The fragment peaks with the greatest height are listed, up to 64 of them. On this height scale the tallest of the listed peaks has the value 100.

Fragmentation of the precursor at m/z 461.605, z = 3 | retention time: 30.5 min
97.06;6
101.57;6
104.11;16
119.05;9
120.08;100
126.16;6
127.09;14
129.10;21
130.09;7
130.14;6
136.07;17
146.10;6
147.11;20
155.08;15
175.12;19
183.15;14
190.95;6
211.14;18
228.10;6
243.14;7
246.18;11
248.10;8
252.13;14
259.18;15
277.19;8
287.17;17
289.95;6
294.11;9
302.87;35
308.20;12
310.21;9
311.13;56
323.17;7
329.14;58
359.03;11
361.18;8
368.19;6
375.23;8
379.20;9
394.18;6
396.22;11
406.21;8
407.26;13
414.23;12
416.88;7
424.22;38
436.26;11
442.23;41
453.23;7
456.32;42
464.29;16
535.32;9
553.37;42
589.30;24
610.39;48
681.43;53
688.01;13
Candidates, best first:
1. [+42.0106]-QGTIFLAGPPLVK [90%]
Modifications: acetylation on the N-terminus; Molecular formula: C66H107N15O17; Monoisotopic mass: 1381.7969 Da; Explained intensity: 69%; Bond coverage: 10 of 12; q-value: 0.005; Precursor neutral mass: 1381.793 Da
Identified fragments:
120.08: F immonium
127.09: int(GP-CO)
129.10: y1-H2O
130.09: y1-NH3
147.11: y1
155.08: int(GP)
183.15: int(PL-CO)
211.14: int(PL)
228.10: b2
246.18: y2
252.13: int(GPP)
277.19: y5^2
308.20: int(PPL)
310.21: int(PLV)
311.13: b3-H2O
323.17: int(AGPP)
329.14: b3
407.26: int(PPLV)
414.23: a4
424.22: b4-H2O
442.23: b4
456.32: y4
553.37: y5
589.30: b5
610.39: y6
681.43: y7

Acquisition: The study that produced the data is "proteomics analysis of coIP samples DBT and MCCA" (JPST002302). The analysed material came from Mus musculus. Conditions of this sample: genotype: wild type; treatment: anti-MCCA antibody pull-down. Protease: trypsin. Spectra were recorded on Q Exactive using HCD fragmentation.